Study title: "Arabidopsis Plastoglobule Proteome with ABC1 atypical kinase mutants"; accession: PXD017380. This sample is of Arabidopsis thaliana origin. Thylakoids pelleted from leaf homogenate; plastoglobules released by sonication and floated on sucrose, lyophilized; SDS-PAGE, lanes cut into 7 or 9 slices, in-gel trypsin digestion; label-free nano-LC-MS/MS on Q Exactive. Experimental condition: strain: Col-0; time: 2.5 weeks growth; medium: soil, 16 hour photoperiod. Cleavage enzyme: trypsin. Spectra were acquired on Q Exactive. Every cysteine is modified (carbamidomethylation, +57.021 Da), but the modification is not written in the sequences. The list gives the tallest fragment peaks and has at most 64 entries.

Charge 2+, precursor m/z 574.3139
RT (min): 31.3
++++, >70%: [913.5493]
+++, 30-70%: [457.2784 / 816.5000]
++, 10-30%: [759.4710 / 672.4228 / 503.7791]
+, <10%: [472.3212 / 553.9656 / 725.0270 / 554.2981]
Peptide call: M(ox)SPGSSIALLR
P(correct): 90%
Modifications: oxidation on M1; Mass error: +5.7 ppm; Neutral mass: 1146.613 Da; Order taken from the database: M1-S2, S5-I7, A8-R11
Ion assignments: 472.3212 [y4], 759.4710 [y7 +SSI], 816.5000 [y8 +G], 913.5493 [y9 +P], 457.2784 [y9(2+)]